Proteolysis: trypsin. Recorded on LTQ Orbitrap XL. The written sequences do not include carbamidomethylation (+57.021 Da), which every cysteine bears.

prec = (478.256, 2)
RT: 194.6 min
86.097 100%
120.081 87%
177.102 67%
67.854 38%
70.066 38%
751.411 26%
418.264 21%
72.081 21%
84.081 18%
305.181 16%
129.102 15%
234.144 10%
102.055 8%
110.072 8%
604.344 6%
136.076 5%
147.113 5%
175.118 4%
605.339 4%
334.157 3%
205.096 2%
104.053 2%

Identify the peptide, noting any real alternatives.
GFFWLASK (almost certain)

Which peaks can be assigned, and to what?
immonium L/I = 86.097, immonium F = 120.081, a2 = 177.102, y6 = 751.411, y4 = 418.264, immonium K-NH3 = 84.081, y3 = 305.181, y1-H2O = 129.102, y2 = 234.144, y5 = 604.344, y1 = 147.113, b3-H2O = 334.157, b2 = 205.096

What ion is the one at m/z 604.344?
The peak at m/z 604.344 is assigned to y5, which represents the last 5 residues (WLASK), charge 1+.

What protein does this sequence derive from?
47 kDa protein (PP_5361, Q88C22), residues 290 to 297.

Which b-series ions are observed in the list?
b2.

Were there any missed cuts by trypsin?
There are none.